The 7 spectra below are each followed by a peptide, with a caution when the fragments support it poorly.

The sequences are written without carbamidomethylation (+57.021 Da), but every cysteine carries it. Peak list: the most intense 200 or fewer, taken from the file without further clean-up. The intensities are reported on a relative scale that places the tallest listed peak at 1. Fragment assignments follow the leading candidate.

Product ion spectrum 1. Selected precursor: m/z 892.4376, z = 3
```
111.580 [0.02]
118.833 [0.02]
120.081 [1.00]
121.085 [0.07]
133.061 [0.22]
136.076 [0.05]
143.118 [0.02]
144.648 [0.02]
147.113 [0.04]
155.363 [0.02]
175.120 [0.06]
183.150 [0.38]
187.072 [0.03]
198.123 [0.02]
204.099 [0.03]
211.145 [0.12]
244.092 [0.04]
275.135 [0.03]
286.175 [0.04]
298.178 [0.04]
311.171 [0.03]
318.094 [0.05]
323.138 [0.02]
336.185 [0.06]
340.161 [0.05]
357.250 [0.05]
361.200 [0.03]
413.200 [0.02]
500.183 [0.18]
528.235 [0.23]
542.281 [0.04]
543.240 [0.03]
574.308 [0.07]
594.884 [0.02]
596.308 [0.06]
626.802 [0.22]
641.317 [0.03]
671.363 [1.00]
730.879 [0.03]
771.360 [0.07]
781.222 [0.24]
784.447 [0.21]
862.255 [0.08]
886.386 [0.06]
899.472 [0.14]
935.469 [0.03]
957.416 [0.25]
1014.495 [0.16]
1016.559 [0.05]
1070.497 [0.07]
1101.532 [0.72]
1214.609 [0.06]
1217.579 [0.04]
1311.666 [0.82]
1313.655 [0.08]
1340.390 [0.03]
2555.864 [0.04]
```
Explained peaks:
- 175.120: y1 +R
- 361.200: y2 +W
- 574.308: y5 +GGV
- 671.363: y6 +P
- 336.185: y6^2
- 784.447: y7 +L
- 899.472: y8 +D
- 1014.495: y9 +D
- 1101.532: y10 +S
- 1214.609: y11 +I
- 1311.666: y12 +P
- 543.240: b5
- 771.360: b7 +DI
- 886.386: b8 +D
- 957.416: b9 +A
- 1070.497: b10 +I
- 1217.579: b11 +F
- 143.118: a2
- 183.150: int(PI-CO)
- 187.072: int(GE)
- 211.145: int(PI)
- 244.092: int(DQ)
- 298.178: int(PIS)
- 311.171: int(PGGV)
- 318.094: int(SDD)
- 413.200: int(PISD)
- 641.317: int(PISDDL)
- 120.081: imm. F
- 121.085: imm. F M+1
First choice: LGEDQDIDAIFFPISDDLPGGVWR - 0.99
Modifications: none
Elemental formula: C122H179N29O39
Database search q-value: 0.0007

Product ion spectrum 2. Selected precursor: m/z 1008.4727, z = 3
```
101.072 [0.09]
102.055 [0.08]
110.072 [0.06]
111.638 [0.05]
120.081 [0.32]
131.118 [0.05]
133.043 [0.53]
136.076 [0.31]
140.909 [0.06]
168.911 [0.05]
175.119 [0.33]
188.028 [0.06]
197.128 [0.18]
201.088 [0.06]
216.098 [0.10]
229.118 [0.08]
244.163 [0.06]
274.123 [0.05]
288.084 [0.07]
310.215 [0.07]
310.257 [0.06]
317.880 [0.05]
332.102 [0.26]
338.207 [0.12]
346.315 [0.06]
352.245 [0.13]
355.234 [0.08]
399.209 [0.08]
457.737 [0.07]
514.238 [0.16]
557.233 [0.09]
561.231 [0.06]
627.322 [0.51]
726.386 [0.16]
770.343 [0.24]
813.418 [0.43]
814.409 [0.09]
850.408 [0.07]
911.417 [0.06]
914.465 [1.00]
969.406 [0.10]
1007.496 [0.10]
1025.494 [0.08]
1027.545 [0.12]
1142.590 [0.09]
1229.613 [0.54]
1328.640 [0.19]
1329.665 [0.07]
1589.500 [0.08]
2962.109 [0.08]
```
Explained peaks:
- 175.119: y1 +R
- 399.209: y3 +SH
- 514.238: y4 +D
- 627.322: y5 +L
- 726.386: y6 +V
- 813.418: y7 +S
- 914.465: y8 +T
- 457.737: y8^2
- 1027.545: y9 +I
- 1142.590: y10 +D
- 1229.613: y11 +S
- 338.207: b3 +(-17.03)-QLL
- 770.343: b7
- 197.128: a2
- 310.215: a3
- 216.098: int(NT)
- 229.118: int(EV)
- 274.123: int(LC)
- 332.102: int(CGN)
- 101.072: imm. Q
- 102.055: imm. E
- 110.072: imm. H
- 120.081: imm. F
- 133.043: imm. C(cam)
First choice: (-17.03)-QLLCGNTSM(+15.99)IFTNSEVSDITSVLDSHR - 0.90
Modifications: cyclisation to pyroglutamate on the N-terminus and oxidation on M9
Elemental formula: C126H203N35O47S2
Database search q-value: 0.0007

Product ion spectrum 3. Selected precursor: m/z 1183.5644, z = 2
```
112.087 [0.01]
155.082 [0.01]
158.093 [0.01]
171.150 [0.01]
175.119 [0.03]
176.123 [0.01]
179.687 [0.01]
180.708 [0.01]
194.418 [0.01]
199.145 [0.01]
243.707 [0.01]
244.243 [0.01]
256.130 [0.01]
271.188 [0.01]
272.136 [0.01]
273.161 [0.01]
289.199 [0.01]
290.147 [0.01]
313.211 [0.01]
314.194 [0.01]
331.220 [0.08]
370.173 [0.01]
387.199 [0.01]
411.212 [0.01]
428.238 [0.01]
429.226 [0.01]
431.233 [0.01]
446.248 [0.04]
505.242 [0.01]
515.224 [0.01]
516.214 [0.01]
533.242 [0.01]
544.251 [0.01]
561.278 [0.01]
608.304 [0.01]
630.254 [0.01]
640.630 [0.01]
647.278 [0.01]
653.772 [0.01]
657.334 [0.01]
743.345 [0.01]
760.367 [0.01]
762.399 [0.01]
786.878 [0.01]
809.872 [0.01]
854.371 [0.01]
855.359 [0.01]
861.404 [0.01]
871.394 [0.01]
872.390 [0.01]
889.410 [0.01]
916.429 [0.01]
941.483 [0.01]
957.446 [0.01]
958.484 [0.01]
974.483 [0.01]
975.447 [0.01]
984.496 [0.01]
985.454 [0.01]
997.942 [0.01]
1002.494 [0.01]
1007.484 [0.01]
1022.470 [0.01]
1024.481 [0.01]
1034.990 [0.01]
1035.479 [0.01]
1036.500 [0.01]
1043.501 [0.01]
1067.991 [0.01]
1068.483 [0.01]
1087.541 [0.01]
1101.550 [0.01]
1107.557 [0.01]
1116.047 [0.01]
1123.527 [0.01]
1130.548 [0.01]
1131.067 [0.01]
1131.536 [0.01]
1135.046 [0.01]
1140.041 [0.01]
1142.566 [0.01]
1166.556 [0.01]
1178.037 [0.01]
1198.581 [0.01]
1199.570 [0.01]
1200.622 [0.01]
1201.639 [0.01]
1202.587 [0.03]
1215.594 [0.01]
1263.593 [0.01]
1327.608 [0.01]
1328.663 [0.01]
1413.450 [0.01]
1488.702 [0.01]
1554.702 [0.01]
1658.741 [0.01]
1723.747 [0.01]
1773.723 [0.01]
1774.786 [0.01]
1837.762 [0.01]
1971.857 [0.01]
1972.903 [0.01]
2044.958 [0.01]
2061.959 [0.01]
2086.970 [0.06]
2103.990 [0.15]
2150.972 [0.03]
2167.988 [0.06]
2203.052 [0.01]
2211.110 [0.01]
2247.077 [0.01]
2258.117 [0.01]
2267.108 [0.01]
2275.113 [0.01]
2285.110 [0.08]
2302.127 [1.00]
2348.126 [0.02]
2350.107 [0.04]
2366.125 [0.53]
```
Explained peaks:
- 175.119: y1 +R
- 331.220: y2 +R
- 446.248: y3 +D
- 561.278: y4 +D
- 2167.988: y18
- 199.145: b2 +VV
- 958.484: b9
- 1087.541: b10 +E
- 1200.622: b11 +I
- 1328.663: b12 +Q
- 1488.702: b13 +C
- 158.093: y1-NH3
- 313.211: y2-H2O
- 314.194: y2-NH3
- 428.238: y3-H2O
- 429.226: y3-NH3
- 544.251: y4-NH3
- 657.334: y5-NH3
- 861.404: y7-NH3
- 1215.594: y10-CH4SO
- 809.872: y13-NH3^2
- 2103.990: y18-CH4SO
- 2150.972: y18-NH3
- 2203.052: y19-CH4SO
- 941.483: b9-NH3
- 171.150: a2
- 2366.125: prec
- 112.087: imm. R-NH3
- 176.123: y1 M+1
First choice: VVPGTNYNLEIQCGM(+15.99)IDDRR - 0.60; alternatively other - 0.40

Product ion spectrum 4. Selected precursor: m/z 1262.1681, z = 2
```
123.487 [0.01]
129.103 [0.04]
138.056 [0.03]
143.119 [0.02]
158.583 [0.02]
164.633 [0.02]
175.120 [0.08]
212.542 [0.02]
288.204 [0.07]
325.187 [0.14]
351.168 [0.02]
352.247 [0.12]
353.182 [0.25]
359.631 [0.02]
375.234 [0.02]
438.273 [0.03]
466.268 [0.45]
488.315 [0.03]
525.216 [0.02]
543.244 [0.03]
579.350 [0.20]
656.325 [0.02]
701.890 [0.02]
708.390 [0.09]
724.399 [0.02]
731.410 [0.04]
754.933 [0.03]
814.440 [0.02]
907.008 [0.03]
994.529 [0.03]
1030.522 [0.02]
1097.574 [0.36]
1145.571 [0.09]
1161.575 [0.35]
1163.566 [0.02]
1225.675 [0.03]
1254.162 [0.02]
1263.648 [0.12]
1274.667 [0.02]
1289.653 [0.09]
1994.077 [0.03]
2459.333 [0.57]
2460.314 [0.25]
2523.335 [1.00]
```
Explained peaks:
- 175.120: y1 +R
- 288.204: y2 +L
- 375.234: y3 +S
- 488.315: y4 +I
- 731.410: y7 +GGE
- 1161.575: y10 +PWM(+15.99)
- 1289.653: y11 +K
- 701.890: y12^2 +I
- 353.182: b4
- 466.268: b5 +L
- 579.350: b6 +L
- 708.390: b7 +E
- 1097.574: y10-CH4SO
- 1225.675: y11-CH4SO
- 1994.077: y18-CH4SO
- 814.440: b15-H2O^2
- 325.187: a4
- 438.273: a5
- 2523.335: prec
First choice: (-17.03)-QGALLLEQDGIIKPWM(+15.99)GGEISLR - 0.99
Modifications: cyclisation to pyroglutamate on the N-terminus and oxidation on M16
Elemental formula: C113H183N29O34S
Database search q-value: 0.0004

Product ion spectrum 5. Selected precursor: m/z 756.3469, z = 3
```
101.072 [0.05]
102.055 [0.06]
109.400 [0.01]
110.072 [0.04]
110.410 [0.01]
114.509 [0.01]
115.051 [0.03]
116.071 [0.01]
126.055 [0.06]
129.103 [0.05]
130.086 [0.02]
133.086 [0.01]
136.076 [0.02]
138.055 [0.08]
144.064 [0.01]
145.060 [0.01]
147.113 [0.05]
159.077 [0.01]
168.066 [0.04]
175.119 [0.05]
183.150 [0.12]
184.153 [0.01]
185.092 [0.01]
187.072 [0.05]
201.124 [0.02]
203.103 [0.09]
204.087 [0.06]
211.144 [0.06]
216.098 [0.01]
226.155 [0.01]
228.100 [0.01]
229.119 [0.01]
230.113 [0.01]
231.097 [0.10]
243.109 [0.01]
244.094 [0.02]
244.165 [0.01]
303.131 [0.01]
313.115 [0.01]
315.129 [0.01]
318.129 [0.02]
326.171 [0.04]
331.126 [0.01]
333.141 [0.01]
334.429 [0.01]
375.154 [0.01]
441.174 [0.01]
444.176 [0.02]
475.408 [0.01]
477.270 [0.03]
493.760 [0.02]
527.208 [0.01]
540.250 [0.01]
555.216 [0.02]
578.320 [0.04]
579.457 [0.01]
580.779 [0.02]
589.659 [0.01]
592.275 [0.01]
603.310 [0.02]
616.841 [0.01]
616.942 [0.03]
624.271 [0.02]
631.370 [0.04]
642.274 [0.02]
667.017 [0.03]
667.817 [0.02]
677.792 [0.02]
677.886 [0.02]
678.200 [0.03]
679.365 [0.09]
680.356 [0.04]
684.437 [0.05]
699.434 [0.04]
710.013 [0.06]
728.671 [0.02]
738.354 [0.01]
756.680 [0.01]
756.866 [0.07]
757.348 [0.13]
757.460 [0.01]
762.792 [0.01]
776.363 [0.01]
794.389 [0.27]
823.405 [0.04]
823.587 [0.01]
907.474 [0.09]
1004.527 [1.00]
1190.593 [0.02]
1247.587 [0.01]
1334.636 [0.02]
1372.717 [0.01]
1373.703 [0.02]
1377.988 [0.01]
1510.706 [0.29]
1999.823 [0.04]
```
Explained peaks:
- 147.113: y1 +K
- 477.270: y5
- 578.320: y6 +T
- 679.365: y7 +T
- 794.389: y8 +D
- 907.474: y9 +L
- 1004.527: y10 +P
- 1190.593: y12 +GE
- 1334.636: y14 +SG
- 667.817: y14^2
- 231.097: b2 +TE
- 318.129: b3 +S
- 375.154: b4 +G
- 129.103: y1-H2O
- 130.086: y1-NH3
- 776.363: y8-H2O
- 493.760: y10-H2O^2
- 444.176: b5-H2O
- 203.103: a2
- 115.051: int(GG)
- 145.060: int(SG)
- 159.077: int(TG)
- 183.150: int(PL-CO)
- 187.072: int(GE)
- 201.124: int(LD-CO)
- 211.144: int(PL)
- 216.098: int(QS)
- 229.119: int(LD)
- 230.113: int(TQ)
- 243.109: int(QGG)
- 244.094: int(GGE)
- 326.171: int(PLD)
- 331.126: int(SGGE)
- 333.141: int(SGST)
- 101.072: imm. Q
- 102.055: imm. E
- 184.153: int(PL-CO) M+1
First choice: TESGSTQGGQSGGEPLDTTGSSVK - 0.99
Modifications: none
Elemental formula: C89H147N27O42
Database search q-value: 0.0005

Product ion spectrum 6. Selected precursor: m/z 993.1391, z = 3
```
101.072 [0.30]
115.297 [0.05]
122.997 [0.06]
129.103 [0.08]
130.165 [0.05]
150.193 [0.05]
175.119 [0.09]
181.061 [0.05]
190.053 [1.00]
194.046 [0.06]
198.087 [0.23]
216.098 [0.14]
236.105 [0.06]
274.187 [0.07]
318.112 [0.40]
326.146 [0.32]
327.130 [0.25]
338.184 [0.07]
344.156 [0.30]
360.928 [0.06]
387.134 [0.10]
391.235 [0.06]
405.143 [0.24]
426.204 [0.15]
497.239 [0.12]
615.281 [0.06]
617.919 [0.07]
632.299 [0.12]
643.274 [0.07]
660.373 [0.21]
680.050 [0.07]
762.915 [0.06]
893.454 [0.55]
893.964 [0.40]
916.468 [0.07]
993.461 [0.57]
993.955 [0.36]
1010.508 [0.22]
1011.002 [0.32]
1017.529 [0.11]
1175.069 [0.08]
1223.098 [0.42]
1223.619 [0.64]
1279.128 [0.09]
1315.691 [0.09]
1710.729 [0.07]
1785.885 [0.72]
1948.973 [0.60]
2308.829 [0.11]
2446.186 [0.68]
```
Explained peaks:
- 175.119: y1 +R
- 274.187: y2 +V
- 660.373: y6
- 1017.529: y9 +NKD
- 1315.691: y12 +QAV
- 1785.885: y16
- 893.454: y16^2
- 1948.973: y17 +Y
- 1010.508: y18^2 +A
- 1223.098: y22^2
- 190.053: b1 +(+42.01)-M(+15.99)
- 318.112: b2 +Q
- 405.143: b3 +S
- 387.134: b3-H2O
- 198.087: int(QS-H2O)
- 216.098: int(QS)
- 326.146: int(QSQ-H2O)
- 327.130: int(PDN)
- 344.156: int(QSQ)
- 101.072: imm. Q
- 1011.002: y18^2 M+1
First choice: (+42.01)-M(+15.99)QSQPDNVAYPMELQAVNKDGTVEVR - 0.90
Modifications: acetylation on the N-terminus and oxidation on M1
Elemental formula: C125H201N35O45S2
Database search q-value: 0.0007

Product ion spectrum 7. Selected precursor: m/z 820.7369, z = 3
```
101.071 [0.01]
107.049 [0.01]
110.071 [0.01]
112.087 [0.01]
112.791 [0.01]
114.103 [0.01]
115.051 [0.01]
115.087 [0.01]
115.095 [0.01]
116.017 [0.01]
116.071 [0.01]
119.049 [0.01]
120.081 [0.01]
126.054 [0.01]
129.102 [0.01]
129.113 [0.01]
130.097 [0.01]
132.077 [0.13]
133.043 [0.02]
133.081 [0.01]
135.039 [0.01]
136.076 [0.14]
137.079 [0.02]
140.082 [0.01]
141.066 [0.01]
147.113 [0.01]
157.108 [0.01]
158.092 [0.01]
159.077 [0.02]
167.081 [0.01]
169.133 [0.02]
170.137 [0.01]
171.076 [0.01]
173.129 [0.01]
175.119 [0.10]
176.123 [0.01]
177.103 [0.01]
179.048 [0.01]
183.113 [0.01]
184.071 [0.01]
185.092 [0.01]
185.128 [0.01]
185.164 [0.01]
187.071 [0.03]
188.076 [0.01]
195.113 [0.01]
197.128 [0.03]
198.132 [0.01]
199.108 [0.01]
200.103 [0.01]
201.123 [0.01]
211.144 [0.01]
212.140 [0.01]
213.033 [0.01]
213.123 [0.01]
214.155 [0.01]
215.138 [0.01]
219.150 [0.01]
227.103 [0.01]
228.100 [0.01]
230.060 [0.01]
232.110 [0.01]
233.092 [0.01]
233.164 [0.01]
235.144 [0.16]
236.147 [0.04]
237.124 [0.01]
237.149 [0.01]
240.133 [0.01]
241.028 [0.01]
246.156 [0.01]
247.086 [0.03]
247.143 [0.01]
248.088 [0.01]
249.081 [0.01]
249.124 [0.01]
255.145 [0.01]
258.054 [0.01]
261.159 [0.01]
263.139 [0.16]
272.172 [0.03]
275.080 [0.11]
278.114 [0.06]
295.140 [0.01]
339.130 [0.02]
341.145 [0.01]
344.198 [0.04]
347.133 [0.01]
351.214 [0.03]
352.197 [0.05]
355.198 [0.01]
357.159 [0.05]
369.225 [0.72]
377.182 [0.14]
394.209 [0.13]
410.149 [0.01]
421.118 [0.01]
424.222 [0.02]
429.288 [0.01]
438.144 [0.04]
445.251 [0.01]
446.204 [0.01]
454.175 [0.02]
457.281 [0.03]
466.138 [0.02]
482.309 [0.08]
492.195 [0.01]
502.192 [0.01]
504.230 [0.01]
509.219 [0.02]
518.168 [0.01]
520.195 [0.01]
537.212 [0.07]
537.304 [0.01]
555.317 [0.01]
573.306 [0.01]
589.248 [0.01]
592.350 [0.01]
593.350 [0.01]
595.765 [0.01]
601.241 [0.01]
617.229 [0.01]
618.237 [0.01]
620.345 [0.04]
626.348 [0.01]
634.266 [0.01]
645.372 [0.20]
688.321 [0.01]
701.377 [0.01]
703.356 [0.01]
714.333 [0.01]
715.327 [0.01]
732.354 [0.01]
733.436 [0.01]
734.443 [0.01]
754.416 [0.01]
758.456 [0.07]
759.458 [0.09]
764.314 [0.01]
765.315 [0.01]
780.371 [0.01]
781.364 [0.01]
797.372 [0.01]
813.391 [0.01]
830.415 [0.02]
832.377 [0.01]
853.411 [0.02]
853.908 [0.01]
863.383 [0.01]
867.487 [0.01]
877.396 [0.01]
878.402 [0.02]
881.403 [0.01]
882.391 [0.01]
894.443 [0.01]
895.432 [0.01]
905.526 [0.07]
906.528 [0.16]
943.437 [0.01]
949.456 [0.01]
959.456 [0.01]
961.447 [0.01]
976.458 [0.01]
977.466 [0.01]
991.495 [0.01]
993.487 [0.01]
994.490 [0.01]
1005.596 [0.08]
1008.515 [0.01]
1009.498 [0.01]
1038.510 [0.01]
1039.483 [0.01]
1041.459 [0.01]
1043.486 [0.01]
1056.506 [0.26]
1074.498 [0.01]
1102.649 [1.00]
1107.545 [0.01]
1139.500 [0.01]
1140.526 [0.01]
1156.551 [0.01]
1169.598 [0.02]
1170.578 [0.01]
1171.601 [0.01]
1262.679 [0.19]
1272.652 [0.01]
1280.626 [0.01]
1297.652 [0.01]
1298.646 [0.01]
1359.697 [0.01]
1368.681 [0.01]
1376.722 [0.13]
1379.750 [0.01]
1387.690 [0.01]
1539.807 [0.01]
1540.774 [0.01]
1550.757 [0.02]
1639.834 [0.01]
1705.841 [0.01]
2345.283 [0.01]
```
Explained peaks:
- 175.119: y1 +R
- 246.156: y2 +A
- 445.251: y4 +QA
- 573.306: y5 +Q
- 701.377: y6 +Q
- 830.415: y7 +E
- 959.456: y8 +E
- 1056.506: y9 +P
- 1169.598: y10 +L
- 1297.652: y11 +Q
- 1368.681: y12 +A
- 1639.834: y15 +ASL
- 187.071: b2 +DA
- 157.108: y1-H2O
- 158.092: y1-NH3
- 813.391: y7-NH3
- 1038.510: y9-H2O
- 1039.483: y9-NH3
- 1280.626: y11-NH3
- 1074.498: b11-H2O
- 1387.690: b14-NH3
- 159.077: a2
- 101.071: imm. Q
- 112.087: imm. R-NH3
- 129.113: imm. R
- 136.076: imm. Y
- 137.079: imm. Y M+1
- 176.123: y1 M+1
- 188.076: b2 M+1
First choice: DASTYPSVASLAQLPEEQQQAAR - 0.90
Modifications: none
Elemental formula: C104H166N30O39
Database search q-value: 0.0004

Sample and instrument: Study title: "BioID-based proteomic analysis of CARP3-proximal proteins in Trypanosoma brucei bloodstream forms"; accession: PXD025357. Sampled organism(s): Trypanosoma brucei. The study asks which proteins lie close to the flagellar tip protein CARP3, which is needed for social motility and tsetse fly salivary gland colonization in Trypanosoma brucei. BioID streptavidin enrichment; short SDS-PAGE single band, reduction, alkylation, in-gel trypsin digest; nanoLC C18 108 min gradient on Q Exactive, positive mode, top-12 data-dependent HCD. Enzymatic digestion was performed using trypsin. Spectra from Q Exactive. Charge deconvolution was applied to those fragments whose charge was readable.